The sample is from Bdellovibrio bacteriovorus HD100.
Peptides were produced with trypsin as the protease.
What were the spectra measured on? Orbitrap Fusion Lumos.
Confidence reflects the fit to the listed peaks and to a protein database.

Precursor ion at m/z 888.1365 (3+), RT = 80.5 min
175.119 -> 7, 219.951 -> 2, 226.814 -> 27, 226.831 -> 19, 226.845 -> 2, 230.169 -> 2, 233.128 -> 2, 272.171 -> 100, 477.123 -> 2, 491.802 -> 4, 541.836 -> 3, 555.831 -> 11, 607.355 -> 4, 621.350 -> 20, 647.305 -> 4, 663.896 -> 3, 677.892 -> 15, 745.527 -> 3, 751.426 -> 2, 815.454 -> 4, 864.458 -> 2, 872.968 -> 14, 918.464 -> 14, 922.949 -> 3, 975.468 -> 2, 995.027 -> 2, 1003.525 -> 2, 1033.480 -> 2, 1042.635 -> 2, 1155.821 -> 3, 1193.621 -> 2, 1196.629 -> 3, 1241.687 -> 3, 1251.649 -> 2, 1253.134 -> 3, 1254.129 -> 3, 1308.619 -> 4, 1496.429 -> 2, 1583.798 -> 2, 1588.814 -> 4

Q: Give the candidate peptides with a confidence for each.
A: [TMTpro]-K[TMTpro]NMQMIFQDPYASLDPR
Assignment confidence: near certain

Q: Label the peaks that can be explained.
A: 175.119 is y1, 272.171 is y2, 918.464 is y8, 1308.619 is y11, 491.802 is b3++, 555.831 is b4++, 1241.687 is b5, 621.350 is b5++, 677.892 is b6++, 751.426 is b7++, 815.454 is b8++, 872.968 is b9++, 864.458 is b9-NH3++, 647.305 is internal PYASLD

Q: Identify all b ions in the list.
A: b3, b4, b5, b6, b7, b8 and b9.

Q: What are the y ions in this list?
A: y1, y2, y8 and y11.